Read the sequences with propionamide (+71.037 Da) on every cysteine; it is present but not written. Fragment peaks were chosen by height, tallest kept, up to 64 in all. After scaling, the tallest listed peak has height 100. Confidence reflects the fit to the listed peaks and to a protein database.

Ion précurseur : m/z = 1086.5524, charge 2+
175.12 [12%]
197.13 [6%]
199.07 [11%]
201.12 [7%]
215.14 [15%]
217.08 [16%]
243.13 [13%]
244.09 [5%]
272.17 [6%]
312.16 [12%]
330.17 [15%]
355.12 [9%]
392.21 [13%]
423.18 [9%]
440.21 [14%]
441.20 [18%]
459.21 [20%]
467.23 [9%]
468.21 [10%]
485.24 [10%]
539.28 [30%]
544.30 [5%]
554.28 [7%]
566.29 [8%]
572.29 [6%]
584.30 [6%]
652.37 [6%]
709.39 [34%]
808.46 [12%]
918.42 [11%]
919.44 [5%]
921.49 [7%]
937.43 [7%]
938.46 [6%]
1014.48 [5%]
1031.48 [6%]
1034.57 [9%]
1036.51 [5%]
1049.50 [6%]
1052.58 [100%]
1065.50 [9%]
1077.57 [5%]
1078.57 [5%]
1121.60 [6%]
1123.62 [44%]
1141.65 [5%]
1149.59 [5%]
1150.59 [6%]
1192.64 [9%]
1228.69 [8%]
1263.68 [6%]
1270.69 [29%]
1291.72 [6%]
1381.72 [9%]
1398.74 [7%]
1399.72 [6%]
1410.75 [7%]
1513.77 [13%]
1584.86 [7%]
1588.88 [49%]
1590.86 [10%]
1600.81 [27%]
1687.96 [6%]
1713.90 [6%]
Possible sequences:
1. EISELSDQFAPFVGIFGSTK | 99%
PTMs: none
Formula: C100H150N22O32
Calculated mass: 2171.0787 Da
Share of listed intensity explained: 62%
Backbone bonds with an ion: 14 of 19
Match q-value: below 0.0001
Protein's organism: Homo sapiens
Peaks accounted for: [(199.07, "int. SE-H2O"), (201.12, "int. IS"), (215.14, "a2"), (217.08, "int. SE"), (243.13, "b2"), (244.09, "int. DQ"), (312.16, "b3-H2O"), (330.17, "b3"), (392.21, "y4"), (441.20, "b4-H2O"), (459.21, "b4"), (539.28, "y5"), (544.30, "a5"), (554.28, "b5-H2O"), (572.29, "b5"), (652.37, "y6"), (709.39, "y7"), (808.46, "y8"), (1031.48, "b9-H2O"), (1034.57, "y10-H2O"), (1049.50, "b9"), (1052.58, "y10"), (1123.62, "y11"), (1270.69, "y12"), (1381.72, "y13-NH3"), (1398.74, "y13"), (1513.77, "y14"), (1600.81, "y15"), (1713.90, "y16")]

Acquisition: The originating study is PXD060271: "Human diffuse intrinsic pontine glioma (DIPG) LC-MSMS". The sample was obtained from Homo sapiens. The proteins underwent trypsin digestion. The mass spectrometer used was Q Exactive HF, with HCD as the fragmentation method.